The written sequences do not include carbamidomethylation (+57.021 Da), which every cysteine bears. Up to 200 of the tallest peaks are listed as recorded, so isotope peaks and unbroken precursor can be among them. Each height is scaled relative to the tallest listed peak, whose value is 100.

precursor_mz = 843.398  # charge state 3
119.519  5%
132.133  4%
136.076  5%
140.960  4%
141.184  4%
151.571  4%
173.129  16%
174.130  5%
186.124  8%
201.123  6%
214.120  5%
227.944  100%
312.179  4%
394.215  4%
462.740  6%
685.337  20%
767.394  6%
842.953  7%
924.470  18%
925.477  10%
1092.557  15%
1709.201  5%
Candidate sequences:
1. SLSGAEAGSM[Oxidation]VLDDSPAPAAPFEHR - 60%
Fragment annotation: 173.129 a2, 174.130 a2 13C, 201.123 b2, 312.179 y2, 462.740 y8(2+), 685.337 y5, 924.470 y8, 925.477 y8 13C, 1092.557 y10

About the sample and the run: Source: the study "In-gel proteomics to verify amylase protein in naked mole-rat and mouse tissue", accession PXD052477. Species in the dataset: Mus musculus and Heterocephalus glaber. For digestion, trypsin was used. Note that the data were acquired on Orbitrap Exploris 480 with HCD fragmentation.